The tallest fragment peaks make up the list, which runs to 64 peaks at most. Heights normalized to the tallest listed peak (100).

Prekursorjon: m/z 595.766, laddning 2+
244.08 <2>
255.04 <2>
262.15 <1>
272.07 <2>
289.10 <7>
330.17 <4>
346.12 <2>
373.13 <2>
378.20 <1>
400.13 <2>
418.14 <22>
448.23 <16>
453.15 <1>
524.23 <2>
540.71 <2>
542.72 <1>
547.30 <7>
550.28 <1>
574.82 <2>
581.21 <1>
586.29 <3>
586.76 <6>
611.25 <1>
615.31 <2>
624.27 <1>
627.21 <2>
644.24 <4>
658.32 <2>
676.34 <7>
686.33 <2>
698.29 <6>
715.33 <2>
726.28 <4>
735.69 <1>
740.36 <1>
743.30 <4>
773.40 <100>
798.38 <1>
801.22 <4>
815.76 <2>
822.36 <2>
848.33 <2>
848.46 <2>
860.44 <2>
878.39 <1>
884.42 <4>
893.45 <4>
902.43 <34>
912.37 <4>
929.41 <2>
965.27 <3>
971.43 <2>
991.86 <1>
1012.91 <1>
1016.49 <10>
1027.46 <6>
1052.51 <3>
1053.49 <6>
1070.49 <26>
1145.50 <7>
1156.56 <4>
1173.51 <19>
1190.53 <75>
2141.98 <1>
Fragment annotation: {"y2": 262.15, "b2-NH3": 272.07, "b2": 289.10, "y6-H2O++": 378.20, "b3-H2O": 400.13, "b3": 418.14, "y3": 448.23, "y4": 547.30, "precursor-H2O++": 586.76, "b5-NH3": 627.21, "b5": 644.24, "y5-H2O": 658.32, "y5": 676.34, "b6-NH3": 726.28, "b6": 743.30, "y6": 773.40, "y7-H2O": 884.42, "y7": 902.43, "b7-NH3": 912.37, "y8": 1016.49, "precursor": 1190.53}
Proposed sequence: C[Propionamide]NEPEVWSR (prob. 90%)
Modifications: propionamide on C1
Backbone bonds with an ion: 7 of 8
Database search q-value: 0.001
Observed mass: 1189.517 Da

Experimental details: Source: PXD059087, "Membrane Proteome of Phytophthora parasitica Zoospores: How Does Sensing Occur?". Derived from Phytophthora nicotianae. The protease used was trypsin. The measurements were made on timsTOF Pro.